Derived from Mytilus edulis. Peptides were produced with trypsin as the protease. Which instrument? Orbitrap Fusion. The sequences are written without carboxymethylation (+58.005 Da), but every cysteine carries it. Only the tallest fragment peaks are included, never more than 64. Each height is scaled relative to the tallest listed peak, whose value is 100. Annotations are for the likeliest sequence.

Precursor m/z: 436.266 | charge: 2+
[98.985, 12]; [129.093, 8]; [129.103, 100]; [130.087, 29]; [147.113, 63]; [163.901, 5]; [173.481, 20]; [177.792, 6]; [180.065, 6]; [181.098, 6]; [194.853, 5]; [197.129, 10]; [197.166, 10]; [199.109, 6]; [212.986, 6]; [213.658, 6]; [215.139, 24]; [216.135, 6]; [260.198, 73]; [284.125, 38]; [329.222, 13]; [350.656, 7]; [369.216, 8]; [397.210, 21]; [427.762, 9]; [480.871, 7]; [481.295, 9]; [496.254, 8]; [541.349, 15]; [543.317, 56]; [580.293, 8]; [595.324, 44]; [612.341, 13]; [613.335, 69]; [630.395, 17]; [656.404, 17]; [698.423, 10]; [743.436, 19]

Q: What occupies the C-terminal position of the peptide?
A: K, that is, lysine.

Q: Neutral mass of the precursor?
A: Using (m/z − 1.00728) × 2, the mass is 870.517 Da.

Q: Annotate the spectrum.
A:
y1 +K	147.113
y2 +L	260.198
y5 +PAD	543.317
y6 +L	656.404
y7 +S	743.436
b2 +KS	216.135
b3 +L	329.222
b6 +PAD	612.341
y1-H2O	129.103
y1-NH3	130.087
b2-NH3	199.109
p-NH3^2	427.762
internal PAD	284.125
internal SLPA	369.216
internal LPAD	397.210

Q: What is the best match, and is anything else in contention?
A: KSLPADLK (0.99)

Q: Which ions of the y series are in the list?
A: y1, y2, y5, y6 and y7.

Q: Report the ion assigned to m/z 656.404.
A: The ion y6 accounts for m/z 656.404: the last 6 residues (LPADLK), charge 1+.

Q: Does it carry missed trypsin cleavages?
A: The missed-cleavage count is 1, with no cut after K1.

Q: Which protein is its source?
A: MUR3 (MEDL_36283, A0A8S3SX75), residues 131 to 138.